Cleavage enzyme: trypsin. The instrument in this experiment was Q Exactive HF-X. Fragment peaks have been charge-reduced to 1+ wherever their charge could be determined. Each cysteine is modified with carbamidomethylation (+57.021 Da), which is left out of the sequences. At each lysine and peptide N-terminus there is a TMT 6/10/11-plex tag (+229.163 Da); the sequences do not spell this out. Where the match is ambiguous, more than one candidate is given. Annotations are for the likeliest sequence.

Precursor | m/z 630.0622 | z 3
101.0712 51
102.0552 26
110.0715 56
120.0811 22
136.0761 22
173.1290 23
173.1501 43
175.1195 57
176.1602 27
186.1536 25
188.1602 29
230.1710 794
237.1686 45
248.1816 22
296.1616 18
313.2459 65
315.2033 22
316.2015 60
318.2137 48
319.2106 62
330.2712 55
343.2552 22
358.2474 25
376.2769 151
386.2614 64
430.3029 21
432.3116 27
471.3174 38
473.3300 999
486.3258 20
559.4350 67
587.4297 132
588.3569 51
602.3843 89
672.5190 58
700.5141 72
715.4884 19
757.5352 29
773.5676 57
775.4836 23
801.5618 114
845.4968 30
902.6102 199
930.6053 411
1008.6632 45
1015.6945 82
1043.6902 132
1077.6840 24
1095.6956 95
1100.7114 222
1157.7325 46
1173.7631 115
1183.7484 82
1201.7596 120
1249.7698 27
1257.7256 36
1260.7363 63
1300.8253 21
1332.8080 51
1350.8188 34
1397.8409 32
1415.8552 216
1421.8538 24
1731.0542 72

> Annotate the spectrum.
376.2769 → y1
473.3300 → y2
237.1686 → y2^2
588.3569 → y3
845.4968 → y6
587.4297 → b1
700.5141 → b2
801.5618 → b3
930.6053 → b4
1043.6902 → b5
1100.7114 → b6
1201.7596 → b7
1300.8253 → b8
1415.8552 → b9
1183.7484 → b7-H2O
1397.8409 → b9-H2O
559.4350 → a1
672.5190 → a2
773.5676 → a3
902.6102 → a4
1015.6945 → a5
1173.7631 → a7
102.0552 → imm E
230.1710 → tag ion

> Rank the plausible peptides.
1) KLTELGTVDPK, 99%